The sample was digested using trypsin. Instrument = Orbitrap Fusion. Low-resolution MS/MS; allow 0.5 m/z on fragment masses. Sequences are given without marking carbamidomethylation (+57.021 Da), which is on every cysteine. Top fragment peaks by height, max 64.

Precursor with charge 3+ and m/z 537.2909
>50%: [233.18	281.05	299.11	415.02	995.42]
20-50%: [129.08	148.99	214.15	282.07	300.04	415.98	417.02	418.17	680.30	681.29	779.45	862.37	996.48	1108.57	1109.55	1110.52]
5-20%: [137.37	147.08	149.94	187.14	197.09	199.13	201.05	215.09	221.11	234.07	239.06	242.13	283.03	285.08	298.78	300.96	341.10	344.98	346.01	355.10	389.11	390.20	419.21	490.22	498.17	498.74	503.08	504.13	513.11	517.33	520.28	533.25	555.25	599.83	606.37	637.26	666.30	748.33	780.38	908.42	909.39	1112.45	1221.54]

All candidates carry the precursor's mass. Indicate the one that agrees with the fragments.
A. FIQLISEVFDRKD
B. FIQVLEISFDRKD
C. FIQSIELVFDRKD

Answer: A
Matches among the b and y ions: 13 for A, 6 for B and 8 for C.

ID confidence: high
Fragment assignments:
m/z 418.17: y3 +RKD
m/z 533.25: y4 +D
m/z 680.30: y5 +F
m/z 779.45: y6 +V
m/z 390.20: y6++
m/z 908.42: y7 +E
m/z 995.42: y8 +S
m/z 498.74: y8++
m/z 1108.57: y9 +I
m/z 555.25: y9++
m/z 1221.54: y10 +L
m/z 389.11: b3 +FIQ
m/z 233.18: a2
m/z 780.38: y6 isotope
m/z 996.48: y8 isotope